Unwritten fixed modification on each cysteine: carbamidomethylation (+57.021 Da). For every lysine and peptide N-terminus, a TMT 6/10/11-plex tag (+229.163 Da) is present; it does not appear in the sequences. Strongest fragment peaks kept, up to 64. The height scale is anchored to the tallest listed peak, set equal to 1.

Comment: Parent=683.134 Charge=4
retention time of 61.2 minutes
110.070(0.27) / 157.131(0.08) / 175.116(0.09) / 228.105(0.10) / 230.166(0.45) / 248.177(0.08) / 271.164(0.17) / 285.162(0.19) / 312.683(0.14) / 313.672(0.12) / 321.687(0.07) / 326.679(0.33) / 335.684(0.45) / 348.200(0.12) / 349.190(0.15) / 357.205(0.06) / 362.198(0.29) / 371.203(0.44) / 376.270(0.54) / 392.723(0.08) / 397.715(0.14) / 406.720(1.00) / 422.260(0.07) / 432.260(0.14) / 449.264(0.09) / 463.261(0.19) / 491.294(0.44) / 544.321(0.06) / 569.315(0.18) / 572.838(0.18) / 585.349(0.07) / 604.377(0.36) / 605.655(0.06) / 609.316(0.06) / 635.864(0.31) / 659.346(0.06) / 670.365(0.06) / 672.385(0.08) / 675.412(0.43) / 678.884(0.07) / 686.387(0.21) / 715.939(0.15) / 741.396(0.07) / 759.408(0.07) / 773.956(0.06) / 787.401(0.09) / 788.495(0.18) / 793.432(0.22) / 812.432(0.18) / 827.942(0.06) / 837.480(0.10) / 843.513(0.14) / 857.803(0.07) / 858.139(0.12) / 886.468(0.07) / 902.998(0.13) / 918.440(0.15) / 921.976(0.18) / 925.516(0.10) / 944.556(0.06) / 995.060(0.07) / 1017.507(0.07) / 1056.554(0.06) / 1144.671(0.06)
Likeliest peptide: TTHTAALMQDKGEVIALDK
How sure: secure
Competing matches: -
Mods: only the fixed ones
Monoisotopic mass: 2728.5402 Da
Share of listed intensity explained: 67%
From protein: tRNA (cytosine(72)-C(5))-methyltransferase NSUN6 (Nsun6, Q7TS68)
Residues whose order the peaks leave open: T1-T2, Q9-D10, K11-E13
Peak assignments: 376.270 y1+ | 491.294 y2+ | 604.377 y3+ | 675.412 y4+ | 788.495 y5+ | 715.939 y9++ | 837.480 y11++ | 902.998 y12++ | 995.060 y14++ | 432.260 b2+ | 569.315 b3+ | 285.162 b3++ | 670.365 b4+ | 335.684 b4++ | 741.396 b5+ | 371.203 b5++ | 812.432 b6+ | 406.720 b6++ | 925.516 b7+ | 463.261 b7++ | 1056.554 b8+ | 921.976 b13++ | 326.679 b4-H2O++ | 362.198 b5-H2O++ | 397.715 b6-H2O++ | 357.205 internal TAAL | 544.321 internal KGE | 659.346 internal DKGE | 110.070 immonium H | 230.166 intact tag

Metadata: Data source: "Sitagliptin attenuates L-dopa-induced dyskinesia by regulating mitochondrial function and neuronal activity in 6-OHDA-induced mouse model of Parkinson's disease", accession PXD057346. The specimen is from Mus musculus. Recorded for this sample: run type: fraction series; material: striatum; mixed conditions: vehicle + L-dopa and sitagliptin + L-dopa; fraction: fraction 05. Digestion protease: trypsin. Recorded with HCD fragmentation (instrument: Orbitrap Exploris 240).